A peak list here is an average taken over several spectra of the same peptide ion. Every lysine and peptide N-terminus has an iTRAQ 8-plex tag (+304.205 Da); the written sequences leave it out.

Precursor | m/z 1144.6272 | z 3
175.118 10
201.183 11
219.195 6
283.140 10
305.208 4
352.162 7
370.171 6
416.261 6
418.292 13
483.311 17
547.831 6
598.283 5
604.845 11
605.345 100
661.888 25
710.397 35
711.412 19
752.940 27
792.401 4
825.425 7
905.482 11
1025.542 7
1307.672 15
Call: IKDEDIVTLVDQFPGQSIDFFGALR
Estimated confidence: 99%
Modifications: only the fixed ones
Calculated mass: 3430.8598 Da
Matched intensity: 89%
Protein: Ribulose bisphosphate carboxylase/oxygenase activase, chloroplastic (RCA, P10896)
Residues whose order the peaks leave open: K2-D3, T8-F13, P14-Q16, S17-I18, G22-L24
Peak labels: 605.345 = b5++; 710.397 = y6+; 752.940 = b8-H2O++; 661.888 = b6++; 711.412 = b7++; 483.311 = b3++; 1307.672 = y12+; 418.292 = b1+; 283.140 = PGQ internal; 175.118 = y1+; 825.425 = y7+; 1025.542 = y9+; 352.162 = FFG internal; 547.831 = b4++; 416.261 = y4+; 370.171 = PGQS internal; 598.283 = PGQSID internal; 792.401 = KDED internal; 305.208 = intact tag

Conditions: The sample originates from Arabidopsis thaliana. Fragmentation: HCD.